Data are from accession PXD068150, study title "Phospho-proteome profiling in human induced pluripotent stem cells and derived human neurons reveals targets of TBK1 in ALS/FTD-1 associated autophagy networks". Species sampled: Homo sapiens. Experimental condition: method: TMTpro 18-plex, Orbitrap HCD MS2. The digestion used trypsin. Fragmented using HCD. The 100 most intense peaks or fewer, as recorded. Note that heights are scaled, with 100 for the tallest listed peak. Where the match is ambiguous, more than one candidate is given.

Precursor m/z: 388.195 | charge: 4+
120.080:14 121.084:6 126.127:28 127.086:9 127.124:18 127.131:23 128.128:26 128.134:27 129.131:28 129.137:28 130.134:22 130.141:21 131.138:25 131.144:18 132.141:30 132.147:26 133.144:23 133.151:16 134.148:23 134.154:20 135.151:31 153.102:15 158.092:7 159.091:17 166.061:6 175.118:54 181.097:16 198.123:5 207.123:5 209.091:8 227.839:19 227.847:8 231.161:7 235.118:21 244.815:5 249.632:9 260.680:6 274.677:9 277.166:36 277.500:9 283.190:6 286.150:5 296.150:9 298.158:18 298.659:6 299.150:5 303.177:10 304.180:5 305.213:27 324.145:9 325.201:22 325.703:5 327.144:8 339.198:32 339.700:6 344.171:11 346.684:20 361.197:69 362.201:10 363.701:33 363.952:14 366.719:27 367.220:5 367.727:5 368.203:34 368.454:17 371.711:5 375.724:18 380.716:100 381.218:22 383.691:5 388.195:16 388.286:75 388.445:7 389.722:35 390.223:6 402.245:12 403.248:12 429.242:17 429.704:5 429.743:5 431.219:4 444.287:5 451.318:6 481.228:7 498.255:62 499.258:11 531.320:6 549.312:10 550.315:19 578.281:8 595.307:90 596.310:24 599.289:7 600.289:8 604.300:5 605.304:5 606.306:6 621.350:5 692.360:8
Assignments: 175.118 y(1), 361.197 y(2), 498.255 y(3), 249.632 y(3) 2+, 595.307 y(4), 298.158 y(4) 2+, 692.360 y(5), 346.684 y(5) 2+, 231.161 b(1) 2+, 274.677 b(2) 2+, 339.198 b(3) 2+, 429.704 b(4) 2+, 158.092 y(1)-NH3, 344.171 y(2)-NH3, 481.228 y(3)-NH3, 578.281 y(4)-NH3, 531.320 b(2)-NH3, 380.716 b(4)-H3PO4 2+, 429.242 b(5)-H3PO4 2+, 363.701 precursor-H3PO4 4+, 383.691 precursor-H2O 4+, 388.195 precursor 4+, 207.123 PH-CO internal, 235.118 PH internal, 296.150 HW-CO internal, 324.145 HW internal, 159.091 imm(W), 305.213 tag ion, 126.127 reporter, 127.124 reporter, 127.131 reporter, 128.128 reporter, 128.134 reporter, 129.131 reporter, 129.137 reporter, 130.134 reporter, 130.141 reporter, 131.138 reporter, 131.144 reporter, 132.141 reporter, 132.147 reporter, 133.144 reporter, 133.151 reporter, 134.148 reporter, 134.154 reporter, 135.151 reporter, 298.659 y(4) 2+ isotope, 339.700 b(3) 2+ isotope, 362.201 y(2) isotope, 363.952 precursor-H3PO4 4+ isotope, 381.218 b(4)-H3PO4 2+ isotope, 388.445 precursor 4+ isotope, 429.743 b(5)-H3PO4 2+ isotope, 499.258 y(3) isotope, 596.310 y(4) isotope
Interpretation: [TMTpro]-RSET[Phospho]PPHWR (99%)
Mods: a TMTpro tag on the N-terminus and phosphorylation on T4; Molecular formula: C59[13C]7H102N19[15N]2O20P; Calculated mass: 1548.7523 Da; Share of listed intensity explained: 69%; Cleavages seen: 8 of 8; Protein: Peptidyl-prolyl cis-trans isomerase G (PPIG, Q13427); Protein positions: 355-363; Protein's organism: Homo sapiens; Precursor neutral mass: 1548.751 Da; Stretches of unproven order: none